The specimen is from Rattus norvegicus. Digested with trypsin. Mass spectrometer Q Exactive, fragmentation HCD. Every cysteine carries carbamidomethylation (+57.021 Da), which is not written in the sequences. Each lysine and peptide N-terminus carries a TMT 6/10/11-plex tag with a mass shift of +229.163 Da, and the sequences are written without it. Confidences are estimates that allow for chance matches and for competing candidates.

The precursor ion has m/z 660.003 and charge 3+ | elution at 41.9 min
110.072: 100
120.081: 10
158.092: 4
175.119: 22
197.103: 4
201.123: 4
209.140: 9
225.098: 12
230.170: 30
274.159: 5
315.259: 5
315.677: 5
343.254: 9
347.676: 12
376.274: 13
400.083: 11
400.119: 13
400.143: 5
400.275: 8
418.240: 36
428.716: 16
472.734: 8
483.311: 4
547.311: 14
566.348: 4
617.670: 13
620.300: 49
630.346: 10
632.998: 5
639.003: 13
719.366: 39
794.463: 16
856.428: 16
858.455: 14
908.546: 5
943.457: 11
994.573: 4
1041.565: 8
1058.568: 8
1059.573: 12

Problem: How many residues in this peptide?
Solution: Its length is 16 residues.

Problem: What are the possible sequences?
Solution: LGM[Oxidation]M[Oxidation]IDLSHVSDATAR (confidence 99%)

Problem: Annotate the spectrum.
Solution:
110.072 → imm. H
158.092 → y1-NH3
175.119 → y1
197.103 → int(SH-CO)
201.123 → int(LS)
225.098 → int(SH)
230.170 → intact tag
315.259 → a1
343.254 → b1
400.275 → b2
418.240 → y4
428.716 → y8 2+
483.311 → b3-CH4SO
547.311 → b3
620.300 → y6
630.346 → b4-CH4SO
719.366 → y7
856.428 → y8
858.455 → b6-CH4SO
943.457 → y9
1058.568 → b8-CH4SO